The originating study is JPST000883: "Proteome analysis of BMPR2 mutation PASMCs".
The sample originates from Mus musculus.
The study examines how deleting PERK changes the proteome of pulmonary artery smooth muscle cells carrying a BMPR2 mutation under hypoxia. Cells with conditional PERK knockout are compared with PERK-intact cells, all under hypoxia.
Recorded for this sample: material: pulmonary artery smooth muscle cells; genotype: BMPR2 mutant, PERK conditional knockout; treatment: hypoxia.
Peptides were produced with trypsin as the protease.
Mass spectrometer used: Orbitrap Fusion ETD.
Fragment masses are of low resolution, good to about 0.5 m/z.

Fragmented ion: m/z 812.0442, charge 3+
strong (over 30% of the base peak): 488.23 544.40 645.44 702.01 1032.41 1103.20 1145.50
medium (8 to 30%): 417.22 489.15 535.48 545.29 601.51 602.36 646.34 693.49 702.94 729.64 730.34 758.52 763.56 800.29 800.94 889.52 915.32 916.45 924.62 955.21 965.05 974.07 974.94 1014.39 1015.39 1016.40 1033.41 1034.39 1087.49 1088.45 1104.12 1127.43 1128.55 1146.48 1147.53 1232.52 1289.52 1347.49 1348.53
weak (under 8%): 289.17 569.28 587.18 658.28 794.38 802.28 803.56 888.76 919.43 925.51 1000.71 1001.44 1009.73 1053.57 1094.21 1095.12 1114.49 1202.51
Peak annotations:
- y2, 289.17
- y3, 417.22
- y4, 488.23
- y9, 1087.49
- y9^2, 544.40
- y10, 1202.51
- y11, 1289.52
- y11^2, 645.44
- y12^2, 702.01
- y13^2, 758.52
- y15^2, 888.76
- y16^2, 924.62
- y19^2, 1103.20
- b6, 587.18
- b7, 658.28
- b9, 919.43
- b10, 1032.41
- b11, 1145.50
- b12, 1232.52
- b13, 1347.49
- b18^2, 974.07
- b19^2, 1009.73
- y19-H2O^2, 1094.21
- b6-H2O, 569.28
- b8-H2O, 800.29
- b10-H2O, 1014.39
- b18-H2O^2, 965.05
- y4 M+1, 489.15
- b10-H2O M+1, 1015.39
- b10 M+1, 1033.41
- y9 M+1, 1088.45
- b11 M+1, 1146.48
- b13 M+1, 1348.53
Rank 1: GATPMEAC[Carbamidomethyl]TIISDPTC[Carbamidomethyl]QIAQNR
Chance of being right: 99%
Competing matches: n/a
Molecular formula: C98H164N30O36S3; Theoretical neutral mass: 2433.1087 Da; Matched intensity: 65%; Bond coverage: 11 of 21; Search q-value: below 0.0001; Source protein: Transmembrane glycoprotein NMB (Gpnmb, Q99P91); Protein positions: 422-443; Neutral mass: 2433.111 Da